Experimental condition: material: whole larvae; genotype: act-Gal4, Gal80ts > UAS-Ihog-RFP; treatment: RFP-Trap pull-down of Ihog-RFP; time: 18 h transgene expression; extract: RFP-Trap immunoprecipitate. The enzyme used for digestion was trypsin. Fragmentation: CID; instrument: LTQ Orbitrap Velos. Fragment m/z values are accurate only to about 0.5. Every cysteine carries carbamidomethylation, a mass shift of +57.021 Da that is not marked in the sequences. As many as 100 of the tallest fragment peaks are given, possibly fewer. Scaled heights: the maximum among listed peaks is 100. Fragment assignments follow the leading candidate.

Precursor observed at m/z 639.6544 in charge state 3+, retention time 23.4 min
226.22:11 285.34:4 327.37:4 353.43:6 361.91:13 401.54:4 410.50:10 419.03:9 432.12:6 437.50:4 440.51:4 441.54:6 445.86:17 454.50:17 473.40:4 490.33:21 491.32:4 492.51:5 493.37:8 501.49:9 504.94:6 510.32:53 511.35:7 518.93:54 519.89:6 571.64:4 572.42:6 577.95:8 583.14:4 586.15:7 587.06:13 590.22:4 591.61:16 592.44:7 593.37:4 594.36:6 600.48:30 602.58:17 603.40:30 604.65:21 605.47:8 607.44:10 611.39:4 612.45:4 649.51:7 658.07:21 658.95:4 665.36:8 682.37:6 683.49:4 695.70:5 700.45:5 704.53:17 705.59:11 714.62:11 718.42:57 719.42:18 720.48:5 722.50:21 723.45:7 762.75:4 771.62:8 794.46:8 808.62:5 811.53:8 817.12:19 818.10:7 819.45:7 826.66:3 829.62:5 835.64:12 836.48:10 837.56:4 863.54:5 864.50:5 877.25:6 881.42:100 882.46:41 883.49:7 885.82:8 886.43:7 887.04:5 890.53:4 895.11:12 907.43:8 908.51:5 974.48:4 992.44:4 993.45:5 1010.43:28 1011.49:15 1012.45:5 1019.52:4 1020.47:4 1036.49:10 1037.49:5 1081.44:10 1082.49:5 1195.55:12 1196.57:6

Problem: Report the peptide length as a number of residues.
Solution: 16 residues long.

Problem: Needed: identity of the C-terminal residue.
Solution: K, that is, lysine.

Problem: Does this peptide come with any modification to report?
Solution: No modification to report.

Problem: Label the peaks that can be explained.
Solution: y4 = 490.33; y5 = 603.40; y6 = 718.42; y7 = 881.42; y8 = 1010.43; y9 = 1081.44; y10 = 1195.55; y12²⁺ = 704.53; y14²⁺ = 817.12; y15²⁺ = 895.11; b2 = 285.34; b4 = 510.32; b5 = 607.44; b6 = 722.50; b6²⁺ = 361.91; b7²⁺ = 419.03; b8 = 907.43; b8²⁺ = 454.50; b9 = 1036.49; b9²⁺ = 518.93; b10²⁺ = 600.48; b11²⁺ = 658.07; b12²⁺ = 714.62; b13²⁺ = 771.62; b14²⁺ = 835.64; b7-NH3 = 819.45; b15²⁺ or y15-H2O²⁺ = 885.82; y4 iso1 = 491.32; b4 iso1 = 511.35; y6 iso1 = 719.42; b6 iso1 = 723.45; y7 iso1 = 882.46; b8 iso1 = 908.51; y8 iso1 = 1011.49; b9 iso1 = 1037.49; y9 iso1 = 1082.49; y10 iso1 = 1196.57

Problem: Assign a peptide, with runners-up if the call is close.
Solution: KRPQPDNAEYDINQTK
Certainty: secure, 99%
Competing matches: none close